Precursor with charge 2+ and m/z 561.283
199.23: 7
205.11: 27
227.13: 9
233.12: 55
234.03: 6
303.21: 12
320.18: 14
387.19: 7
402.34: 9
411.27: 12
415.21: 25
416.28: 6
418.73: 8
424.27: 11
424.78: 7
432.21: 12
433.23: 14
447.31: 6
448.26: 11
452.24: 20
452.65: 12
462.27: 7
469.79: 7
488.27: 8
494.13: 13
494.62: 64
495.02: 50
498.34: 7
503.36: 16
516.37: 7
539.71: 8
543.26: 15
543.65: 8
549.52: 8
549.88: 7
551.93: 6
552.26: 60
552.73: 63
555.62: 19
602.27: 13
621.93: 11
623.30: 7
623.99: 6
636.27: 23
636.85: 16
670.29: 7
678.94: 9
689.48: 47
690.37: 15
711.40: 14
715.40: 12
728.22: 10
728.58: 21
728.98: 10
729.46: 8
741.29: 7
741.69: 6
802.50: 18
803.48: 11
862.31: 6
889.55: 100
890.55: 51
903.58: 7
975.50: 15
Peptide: TMSIWAEGVK
Conf.: confident, 99%
Could also be: none close
Molecular formula: C50H80N12O15S
Share of listed intensity explained: 43%
Bonds covered: 7 of 9
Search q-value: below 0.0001
Species: Prymnesium parvum
Precursor neutral mass: 1120.551 Da
Ion assignments: y3 (303.21), y4 (432.21), y5 (503.36), y6 (689.48), y7 (802.50), y8 (889.55), b2 (233.12), b3 (320.18), b4 (433.23), b9 (975.50), b4-H2O (415.21), a2 (205.11), p-H2O++ (552.73), y7 13C (803.48), y8 13C (890.55)

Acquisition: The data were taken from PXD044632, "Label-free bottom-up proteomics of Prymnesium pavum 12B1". Derived from Prymnesium parvum. Experimental condition: strain: 12B1; material: lyophilized cell pellet; extract: tryptic peptides (urea/SDS lysate). Digestion: trypsin. These are CID spectra acquired on Orbitrap Fusion. Fragments were measured at unit resolution, so match them within 0.5 m/z.